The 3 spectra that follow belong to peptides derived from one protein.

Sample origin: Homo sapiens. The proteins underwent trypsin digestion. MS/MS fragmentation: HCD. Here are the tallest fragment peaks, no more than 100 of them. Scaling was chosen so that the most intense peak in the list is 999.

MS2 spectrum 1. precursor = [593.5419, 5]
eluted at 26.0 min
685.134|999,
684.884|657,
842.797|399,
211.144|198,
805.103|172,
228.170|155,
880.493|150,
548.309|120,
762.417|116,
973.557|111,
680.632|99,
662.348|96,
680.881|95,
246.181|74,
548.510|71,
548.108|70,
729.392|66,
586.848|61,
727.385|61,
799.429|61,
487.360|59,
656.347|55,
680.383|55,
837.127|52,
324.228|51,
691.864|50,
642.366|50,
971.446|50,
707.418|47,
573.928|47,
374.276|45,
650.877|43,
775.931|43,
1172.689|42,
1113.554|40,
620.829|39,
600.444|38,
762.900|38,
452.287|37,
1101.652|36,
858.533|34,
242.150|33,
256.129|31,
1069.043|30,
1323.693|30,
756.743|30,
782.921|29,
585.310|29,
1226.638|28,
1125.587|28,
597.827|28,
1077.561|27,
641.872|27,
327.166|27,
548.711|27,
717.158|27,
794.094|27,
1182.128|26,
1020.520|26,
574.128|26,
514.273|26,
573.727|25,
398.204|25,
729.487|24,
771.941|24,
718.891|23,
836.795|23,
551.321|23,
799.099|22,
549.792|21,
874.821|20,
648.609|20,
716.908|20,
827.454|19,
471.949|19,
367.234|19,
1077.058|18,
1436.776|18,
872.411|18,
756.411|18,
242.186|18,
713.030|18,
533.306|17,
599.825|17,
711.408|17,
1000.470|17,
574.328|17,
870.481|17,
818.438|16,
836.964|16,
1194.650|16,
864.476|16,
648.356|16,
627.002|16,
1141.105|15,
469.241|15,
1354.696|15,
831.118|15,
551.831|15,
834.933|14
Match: VKPLLQVTRQEEELQAKDEELLKVK (prob. 99%)
Annotated peaks: b2-NH3 211.144; b2 228.170; y2 246.181; internal PLL 324.228; y3 374.276; internal PLLQ 452.287; y12^3 471.949; y4 487.360; y23^5 548.108; y23^5 M+1 548.309; y23^5 M+2 548.510; y23^5 M+3 548.711; y24^5 573.727; y24^5 M+1 573.928; y24^5 M+2 574.128; y24^5 M+3 574.328; y10^2 586.848; y5 600.444; y11-H2O^2 641.872; y11-NH3^2 642.366; y11^2 650.877; y12^2 707.418; b12^2 711.408; y18^3 729.392; y6 729.487; y19^3 762.417; y13^2 771.941; b13^2 775.931; y20^3 805.103; y14-H2O^2 827.454; y21^3 842.797; y7 858.533; y22^3 880.493; y8 973.557; y9 1101.652; y10 1172.689

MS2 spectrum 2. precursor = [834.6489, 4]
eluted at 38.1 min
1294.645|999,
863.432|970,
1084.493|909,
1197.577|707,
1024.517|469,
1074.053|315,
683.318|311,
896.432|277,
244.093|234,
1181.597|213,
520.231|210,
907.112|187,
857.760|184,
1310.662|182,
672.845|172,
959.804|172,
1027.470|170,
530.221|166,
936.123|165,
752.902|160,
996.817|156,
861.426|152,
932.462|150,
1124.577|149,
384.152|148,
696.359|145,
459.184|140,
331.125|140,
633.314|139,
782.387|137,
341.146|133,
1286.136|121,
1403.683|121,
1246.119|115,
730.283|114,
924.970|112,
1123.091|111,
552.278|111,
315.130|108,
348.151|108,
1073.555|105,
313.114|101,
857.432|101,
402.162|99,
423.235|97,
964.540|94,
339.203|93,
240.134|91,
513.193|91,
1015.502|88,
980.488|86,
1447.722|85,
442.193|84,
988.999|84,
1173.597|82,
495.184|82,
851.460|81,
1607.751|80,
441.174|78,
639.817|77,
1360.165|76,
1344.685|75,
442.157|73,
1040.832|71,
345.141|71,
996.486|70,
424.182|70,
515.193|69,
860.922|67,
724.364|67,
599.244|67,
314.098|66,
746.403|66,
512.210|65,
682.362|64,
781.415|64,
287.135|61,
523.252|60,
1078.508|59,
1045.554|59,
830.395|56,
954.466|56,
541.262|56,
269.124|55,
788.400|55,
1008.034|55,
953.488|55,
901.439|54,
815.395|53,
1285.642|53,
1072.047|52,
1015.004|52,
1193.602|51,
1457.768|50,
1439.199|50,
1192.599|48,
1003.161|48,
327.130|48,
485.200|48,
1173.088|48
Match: NTDQASMPENTVAQKLC[+57.0215]HLLGMNVMEFTR (prob. 99%)
Annotated peaks: internal DQ 244.093; internal QAS-H2O 269.124; internal QAS 287.135; b3-H2O 313.114; b3-NH3 314.098; internal DQA 315.130; internal TDQ-H2O 327.130; b3 331.125; internal PEN 341.146; internal TDQ 345.141; internal DQAS 402.162; y3 423.235; b4-H2O 441.174; b4-NH3 442.157; internal PENT 442.193; b4 459.184; b5-H2O 512.210; b5-NH3 513.193; b5 530.221; internal PENTV 541.262; y4 552.278; b6-H2O 599.244; y5 683.318; y12^2 724.364; b7-H2O 730.283; y6 782.387; prec-NH3^4 830.395; y14^2 860.922; y22^3 863.432; y7 896.432; y23^3 907.112; y15^2 924.970; y24^3 936.123; y25^3 959.804; y16-NH3^2 980.488; y16^2 988.999; y17^2 1024.517; y8 1027.470; y27^3 1040.832; y18^2 1074.053; y9 1084.493; y19^2 1124.577; y20-NH3^2 1173.088; y20-NH3^2 M+1 1173.597; y20^2 1181.597; y10 1197.577; y21^2 1246.119; y22-H2O^2 1285.642; y22-NH3^2 1286.136; y22^2 1294.645; y11 1310.662; y23^2 1360.165; y24^2 1403.683; y25^2 1439.199; y12 1447.722; y13 1607.751

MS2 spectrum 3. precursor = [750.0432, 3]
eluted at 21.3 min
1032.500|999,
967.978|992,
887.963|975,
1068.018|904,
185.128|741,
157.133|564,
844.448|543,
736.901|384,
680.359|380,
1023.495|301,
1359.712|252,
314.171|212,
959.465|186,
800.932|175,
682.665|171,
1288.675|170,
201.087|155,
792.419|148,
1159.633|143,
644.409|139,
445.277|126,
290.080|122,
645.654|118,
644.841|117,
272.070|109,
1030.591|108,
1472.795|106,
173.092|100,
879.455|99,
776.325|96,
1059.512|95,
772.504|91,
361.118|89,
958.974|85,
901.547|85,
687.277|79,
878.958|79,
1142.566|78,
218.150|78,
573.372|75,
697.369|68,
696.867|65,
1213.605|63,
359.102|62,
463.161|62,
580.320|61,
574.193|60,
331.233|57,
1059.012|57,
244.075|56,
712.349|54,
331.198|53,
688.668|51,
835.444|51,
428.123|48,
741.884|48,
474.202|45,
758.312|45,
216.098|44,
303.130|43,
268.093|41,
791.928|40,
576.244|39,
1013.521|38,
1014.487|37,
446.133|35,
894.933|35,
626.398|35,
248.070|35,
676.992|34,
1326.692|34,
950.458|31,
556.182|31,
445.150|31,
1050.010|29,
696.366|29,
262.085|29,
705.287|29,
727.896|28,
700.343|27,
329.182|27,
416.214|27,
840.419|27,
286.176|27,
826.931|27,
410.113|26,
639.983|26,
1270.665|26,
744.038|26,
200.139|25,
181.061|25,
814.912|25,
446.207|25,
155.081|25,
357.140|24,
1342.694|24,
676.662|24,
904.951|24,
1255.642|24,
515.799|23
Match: IAEC[+57.0215]SSQLAEEEEKAKNLAK (prob. 99%)
Annotated peaks: a2 157.133; internal AE-CO 173.092; b2 185.128; y2-H2O 200.139; internal AE 201.087; internal SQ 216.098; y2 218.150; internal C[+57.0215]S 248.070; internal EC[+57.0215]-CO 262.085; internal EC[+57.0215]-H2O 272.070; a3 286.176; internal EC[+57.0215] 290.080; internal SSQ 303.130; b3 314.171; internal SQL 329.182; y3 331.233; internal AEC[+57.0215] 361.118; internal SSQL 416.214; y4 445.277; a4 446.207; internal C[+57.0215]SSQ 463.161; b4 474.202; y9^2 515.799; y5 573.372; y10^2 580.320; y6 644.409; y11^2 644.841; y17^3 645.654; y12^2 680.359; y18^3 688.668; y19^3 712.349; y13-H2O^2 727.896; y13^2 736.901; prec-H2O^3 744.038; b7-H2O 758.312; y7 772.504; b7 776.325; y14-H2O^2 791.928; y14-NH3^2 792.419; y14^2 800.932; y15-H2O^2 835.444; y15^2 844.448; y16-H2O^2 878.958; y16-NH3^2 879.455; y16^2 887.963; y8 901.547; y17-H2O^2 958.974; y17^2 967.978; y18-H2O^2 1023.495; y9 1030.591; y18^2 1032.500; y19-H2O^2 1059.012; y19-NH3^2 1059.512; y19^2 1068.018; y10 1159.633; y11-H2O 1270.665; y11 1288.675; y12-NH3 1342.694; y12 1359.712; y13 1472.795

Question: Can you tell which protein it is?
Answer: Myosin-10 (MYH10, P35580).